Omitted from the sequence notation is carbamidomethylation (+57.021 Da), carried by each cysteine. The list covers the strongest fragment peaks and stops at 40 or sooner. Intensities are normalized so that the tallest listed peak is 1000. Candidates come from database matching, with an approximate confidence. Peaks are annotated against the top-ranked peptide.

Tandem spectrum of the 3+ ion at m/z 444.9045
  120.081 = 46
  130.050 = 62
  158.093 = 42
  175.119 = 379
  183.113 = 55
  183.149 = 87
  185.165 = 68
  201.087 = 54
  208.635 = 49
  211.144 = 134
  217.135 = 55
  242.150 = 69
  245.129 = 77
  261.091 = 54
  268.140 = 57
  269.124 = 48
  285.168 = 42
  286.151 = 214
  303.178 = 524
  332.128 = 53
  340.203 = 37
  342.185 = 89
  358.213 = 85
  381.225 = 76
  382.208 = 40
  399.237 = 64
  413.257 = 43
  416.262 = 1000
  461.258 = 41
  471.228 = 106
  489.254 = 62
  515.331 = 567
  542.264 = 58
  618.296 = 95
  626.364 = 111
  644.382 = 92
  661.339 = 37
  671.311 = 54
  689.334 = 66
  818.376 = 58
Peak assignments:
| m/z | ion |
|---|---|
| 175.119 | y1 +R |
| 303.178 | y2 +Q |
| 416.262 | y3 +L |
| 208.635 | y3^2+ |
| 515.331 | y4 +V |
| 245.129 | b2 +FP |
| 358.213 | b3 +L |
| 489.254 | b4 +M |
| 618.296 | b5 +E |
| 689.334 | b6 +A |
| 818.376 | b7 +E |
| 158.093 | y1-NH3 |
| 285.168 | y2-H2O |
| 286.151 | y2-NH3 |
| 399.237 | y3-NH3 |
| 626.364 | y5-H2O |
| 340.203 | b3-H2O |
| 217.135 | a2 |
| 461.258 | a4 |
| 661.339 | a6 |
| 183.149 | int. PL-CO |
| 201.087 | int. EA |
| 211.144 | int. PL |
| 242.150 | int. LQ |
| 261.091 | int. ME |
| 332.128 | int. MEA |
| 342.185 | int. PLM |
| 471.228 | int. PLME |
| 542.264 | int. PLMEA |
| 671.311 | int. PLMEAE |
| 120.081 | F immonium |
Possible sequences:
- FPLMEAEVLQR | secure, 99%
Modifications: none
Molecular formula: C60H97N15O17S
Explained intensity: 89%
Cleavages seen: 9 of 10

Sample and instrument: Biological source: Homo sapiens. Peptides were generated by digestion with trypsin. For these spectra the fragmentation method was HCD.